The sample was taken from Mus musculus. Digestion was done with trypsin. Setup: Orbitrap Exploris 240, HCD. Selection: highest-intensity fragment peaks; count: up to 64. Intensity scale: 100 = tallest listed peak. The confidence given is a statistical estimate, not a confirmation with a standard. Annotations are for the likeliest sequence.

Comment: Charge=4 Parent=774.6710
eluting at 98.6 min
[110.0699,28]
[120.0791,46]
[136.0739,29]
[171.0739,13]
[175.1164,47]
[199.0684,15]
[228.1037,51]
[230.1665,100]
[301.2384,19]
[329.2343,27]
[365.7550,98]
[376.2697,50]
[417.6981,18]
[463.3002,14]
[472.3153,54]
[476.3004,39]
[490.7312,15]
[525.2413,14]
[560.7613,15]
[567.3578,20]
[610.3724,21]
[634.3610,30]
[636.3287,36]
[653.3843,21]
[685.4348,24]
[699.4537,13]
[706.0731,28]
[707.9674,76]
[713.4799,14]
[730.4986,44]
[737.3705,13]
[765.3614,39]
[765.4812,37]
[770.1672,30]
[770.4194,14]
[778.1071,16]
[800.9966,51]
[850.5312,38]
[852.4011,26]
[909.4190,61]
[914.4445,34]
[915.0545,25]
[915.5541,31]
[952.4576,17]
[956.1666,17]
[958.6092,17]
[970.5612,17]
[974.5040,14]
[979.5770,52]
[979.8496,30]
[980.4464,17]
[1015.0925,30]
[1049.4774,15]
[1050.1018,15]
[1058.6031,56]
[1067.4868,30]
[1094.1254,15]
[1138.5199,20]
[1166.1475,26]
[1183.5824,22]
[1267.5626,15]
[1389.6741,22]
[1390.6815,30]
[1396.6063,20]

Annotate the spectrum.
230.1665: intact tag
365.7550: y4(2+)
707.9674: y8(2+)
909.4190: b6
1058.6031: y15(2+)
472.3153: y8(3+)
979.5770: y13(2+)
800.9966: y10(2+)
175.1164: y1
120.0791: immonium F
730.4986: y4
765.3614: b4
476.3004: b2
850.5312: y11(2+)
765.4812: y9(2+)
636.3287: b3
915.5541: y12(2+) iso1
770.1672: prec-18(4+)
1015.0925: y14(2+)
1067.4868: b8
706.0731: y15(3+)
329.2343: b1
852.4011: b5
1166.1475: y18(2+)
915.0545: y12(2+)
685.4348: internal-DK[TMT6plex]VL
1183.5824: b18(2+)
653.3843: y13(3+)
610.3724: y12(3+)
1138.5199: b9
567.3578: y11(3+)
1396.6063: b11
301.2384: a1
970.5612: y13-18(2+)
958.6092: y6
1050.1018: y15-17(2+)
1267.5626: b10
1049.4774: b8-18
1094.1254: y16(2+)
713.4799: y4-17
770.4194: prec-17(4+)
737.3705: a4
699.4537: y8-17(2+)

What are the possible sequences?
[TMT6plex]-VFC[Carbamidomethyl]ESGASAEEVADK[TMT6plex]VLDVVK[TMT6plex]R
Posterior probability: 0.99